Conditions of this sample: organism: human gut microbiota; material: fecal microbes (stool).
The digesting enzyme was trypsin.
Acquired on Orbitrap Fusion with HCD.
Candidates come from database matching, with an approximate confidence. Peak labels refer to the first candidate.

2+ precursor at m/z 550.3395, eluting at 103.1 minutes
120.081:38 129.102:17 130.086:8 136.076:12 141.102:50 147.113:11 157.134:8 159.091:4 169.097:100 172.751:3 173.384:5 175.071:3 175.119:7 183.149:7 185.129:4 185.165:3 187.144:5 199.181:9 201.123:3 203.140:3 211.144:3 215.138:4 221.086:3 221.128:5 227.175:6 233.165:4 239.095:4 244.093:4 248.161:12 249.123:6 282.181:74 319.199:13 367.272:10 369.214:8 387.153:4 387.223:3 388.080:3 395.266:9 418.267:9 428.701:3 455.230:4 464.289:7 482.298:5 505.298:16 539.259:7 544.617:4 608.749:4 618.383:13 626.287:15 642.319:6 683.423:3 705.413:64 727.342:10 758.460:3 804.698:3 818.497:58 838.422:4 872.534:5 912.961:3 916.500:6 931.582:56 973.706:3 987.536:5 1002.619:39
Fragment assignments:
ion	m/z
y1	147.113
y2	248.161
y3	319.199
y4	418.267
y5	505.298
y6	618.383
y7	705.413
y8	818.497
y9	931.582
y10	1002.619
b2	169.097
b3	282.181
b4	395.266
b5	482.298
y1-H2O	129.102
y1-NH3	130.086
b5-H2O	464.289
a2	141.102
a4	367.272
AL-CO internal	157.134
AL internal	185.129
LL-CO internal	199.181
LS internal	201.123
LL internal	227.175
SLSV internal	387.223
Plausible peptides:
* PALLSLSVATK, probability 50%
* PALLSISVATK, probability 50%
Mass alone cannot separate the I and L versions.
Neutral mass: 1098.664 Da